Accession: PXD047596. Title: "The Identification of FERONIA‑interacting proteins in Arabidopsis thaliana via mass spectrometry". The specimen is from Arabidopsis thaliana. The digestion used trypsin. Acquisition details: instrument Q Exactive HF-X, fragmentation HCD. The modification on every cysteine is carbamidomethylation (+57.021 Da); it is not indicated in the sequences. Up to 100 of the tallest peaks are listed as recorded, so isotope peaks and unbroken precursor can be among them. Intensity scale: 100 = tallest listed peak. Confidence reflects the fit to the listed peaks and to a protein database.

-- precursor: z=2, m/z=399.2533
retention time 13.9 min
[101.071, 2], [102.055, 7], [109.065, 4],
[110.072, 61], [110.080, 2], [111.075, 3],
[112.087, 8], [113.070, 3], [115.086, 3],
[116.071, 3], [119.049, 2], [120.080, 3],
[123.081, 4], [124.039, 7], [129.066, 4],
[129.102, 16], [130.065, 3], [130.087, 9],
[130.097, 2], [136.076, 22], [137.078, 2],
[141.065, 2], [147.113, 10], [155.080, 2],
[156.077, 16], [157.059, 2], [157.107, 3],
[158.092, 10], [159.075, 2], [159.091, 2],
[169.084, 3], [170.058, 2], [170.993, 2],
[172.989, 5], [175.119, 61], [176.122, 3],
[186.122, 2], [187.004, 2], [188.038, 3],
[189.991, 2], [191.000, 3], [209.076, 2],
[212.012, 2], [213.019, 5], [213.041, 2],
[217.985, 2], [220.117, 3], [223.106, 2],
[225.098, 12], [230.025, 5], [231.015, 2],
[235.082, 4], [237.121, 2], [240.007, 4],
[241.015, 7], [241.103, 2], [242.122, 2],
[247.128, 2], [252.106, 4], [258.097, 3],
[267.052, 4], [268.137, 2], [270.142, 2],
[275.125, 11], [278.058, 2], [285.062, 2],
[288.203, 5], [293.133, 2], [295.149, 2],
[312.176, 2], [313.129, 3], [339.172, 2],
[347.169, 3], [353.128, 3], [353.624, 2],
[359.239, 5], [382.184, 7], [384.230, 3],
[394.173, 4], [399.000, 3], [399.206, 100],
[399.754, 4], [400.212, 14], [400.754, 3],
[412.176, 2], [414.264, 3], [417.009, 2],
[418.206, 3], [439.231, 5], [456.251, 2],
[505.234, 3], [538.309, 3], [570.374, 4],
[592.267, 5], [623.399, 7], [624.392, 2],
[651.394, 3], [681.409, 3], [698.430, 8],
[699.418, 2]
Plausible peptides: {"VQRPGLK": "fairly confident"}
Modifications: none | Share of listed intensity explained: 12% | Measured neutral mass: 796.492 Da
Assigned peaks:
y1-H2O: 129.10
y1: 147.11
y1-NH3: 130.09
y6: 698.43
imm. R-NH3: 112.09
a6: 623.40
y5: 570.37
b5: 538.31
b6: 651.39
y6-NH3: 681.41
b3: 384.23
imm. Q: 101.07